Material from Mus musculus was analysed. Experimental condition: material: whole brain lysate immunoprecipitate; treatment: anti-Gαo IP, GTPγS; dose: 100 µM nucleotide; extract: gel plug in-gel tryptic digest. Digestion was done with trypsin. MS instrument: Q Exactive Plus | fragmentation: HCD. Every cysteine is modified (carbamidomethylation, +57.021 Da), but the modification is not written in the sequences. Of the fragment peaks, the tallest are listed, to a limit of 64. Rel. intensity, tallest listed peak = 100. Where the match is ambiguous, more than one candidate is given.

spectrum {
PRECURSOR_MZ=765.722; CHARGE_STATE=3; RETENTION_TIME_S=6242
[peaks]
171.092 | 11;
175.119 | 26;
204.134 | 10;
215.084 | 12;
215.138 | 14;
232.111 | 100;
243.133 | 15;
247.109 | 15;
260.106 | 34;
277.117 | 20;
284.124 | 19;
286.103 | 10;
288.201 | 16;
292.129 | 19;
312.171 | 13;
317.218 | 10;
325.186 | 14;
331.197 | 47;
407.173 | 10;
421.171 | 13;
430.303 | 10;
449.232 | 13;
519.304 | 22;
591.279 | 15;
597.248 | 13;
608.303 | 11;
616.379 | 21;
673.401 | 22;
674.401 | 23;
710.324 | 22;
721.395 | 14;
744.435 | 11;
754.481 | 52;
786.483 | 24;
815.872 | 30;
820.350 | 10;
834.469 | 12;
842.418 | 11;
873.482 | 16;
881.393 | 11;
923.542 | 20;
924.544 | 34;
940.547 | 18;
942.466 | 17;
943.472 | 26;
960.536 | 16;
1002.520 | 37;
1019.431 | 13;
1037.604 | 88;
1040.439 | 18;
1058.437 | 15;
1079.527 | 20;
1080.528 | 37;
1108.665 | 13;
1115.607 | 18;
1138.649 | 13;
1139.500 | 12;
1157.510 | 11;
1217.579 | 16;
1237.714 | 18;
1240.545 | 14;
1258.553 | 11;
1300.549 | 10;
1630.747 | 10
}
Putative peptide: IEGCHICTSVTPGEPQVLLGK, 0.99
PTMs: only the fixed ones
Chemical formula: C98H163N27O32S2
Matched intensity: 33%
Bond coverage: 11 of 20
Source protein: Kinesin-like protein KIF21B (Kif21b, Q9QXL1)
Protein positions: 24-44
Neutral mass: 2294.144 Da
Stretches of unproven order: I1-E2, G3-H5, C7-S9, G13-E14, P15-V17, G20-K21
Labelled peaks: y2 (204.13) | a2 (215.14) | b2 (243.13) | PGE internal (284.12) | y3 (317.22) | PQV internal (325.19) | y4 (430.30) | y10 2+ (519.30) | b5 (597.25) | PGEPQV internal (608.30) | b6 (710.32) | y7 (754.48) | y9 (940.55) | y10 (1037.60) | b9-H2O (1040.44) | b9 (1058.44) | y11 (1138.65) | b10-H2O (1139.50) | b10 (1157.51) | y12 (1237.71) | b11-H2O (1240.55) | b11 (1258.55)